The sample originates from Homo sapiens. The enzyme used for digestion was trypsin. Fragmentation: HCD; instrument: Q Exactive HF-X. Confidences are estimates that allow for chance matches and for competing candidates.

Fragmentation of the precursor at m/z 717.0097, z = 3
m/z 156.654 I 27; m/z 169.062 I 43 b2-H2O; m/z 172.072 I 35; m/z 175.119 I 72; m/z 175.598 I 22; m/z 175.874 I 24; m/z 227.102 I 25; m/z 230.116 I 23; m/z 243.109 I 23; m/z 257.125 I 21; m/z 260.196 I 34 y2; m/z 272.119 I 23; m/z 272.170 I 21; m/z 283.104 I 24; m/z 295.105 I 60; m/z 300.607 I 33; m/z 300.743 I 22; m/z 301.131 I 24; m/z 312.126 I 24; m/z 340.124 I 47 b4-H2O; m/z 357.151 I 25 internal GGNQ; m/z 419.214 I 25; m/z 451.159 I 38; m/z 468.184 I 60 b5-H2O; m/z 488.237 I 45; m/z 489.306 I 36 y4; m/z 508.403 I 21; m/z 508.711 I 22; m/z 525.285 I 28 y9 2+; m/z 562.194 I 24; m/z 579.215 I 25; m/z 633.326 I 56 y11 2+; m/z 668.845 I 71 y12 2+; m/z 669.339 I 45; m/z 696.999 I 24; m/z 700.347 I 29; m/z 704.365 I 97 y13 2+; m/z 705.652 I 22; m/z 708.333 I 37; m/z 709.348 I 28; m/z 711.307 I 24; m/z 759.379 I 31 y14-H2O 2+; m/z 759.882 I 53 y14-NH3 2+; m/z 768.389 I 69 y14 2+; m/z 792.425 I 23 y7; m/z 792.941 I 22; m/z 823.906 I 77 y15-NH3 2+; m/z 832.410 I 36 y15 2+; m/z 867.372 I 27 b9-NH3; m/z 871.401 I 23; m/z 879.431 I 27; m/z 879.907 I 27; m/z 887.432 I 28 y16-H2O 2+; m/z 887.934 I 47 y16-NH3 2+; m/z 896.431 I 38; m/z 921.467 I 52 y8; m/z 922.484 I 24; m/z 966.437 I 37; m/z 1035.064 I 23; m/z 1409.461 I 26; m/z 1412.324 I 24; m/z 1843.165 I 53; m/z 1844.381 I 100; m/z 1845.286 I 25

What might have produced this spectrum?
EGGNQQQAASEKESCITQLK
ID confidence: confident
Runners-up: none found

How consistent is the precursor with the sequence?
m/z (calc) = 717.0112; error = -2.1 ppm.

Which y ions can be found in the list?
y2, y4, y7, y8, y9, y11, y12, y13, y14 and y15.

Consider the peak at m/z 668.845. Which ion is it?
The signal at m/z 668.845 corresponds to y12 2+, namely the last 12 residues (ASEKESCITQLK), charge 2+.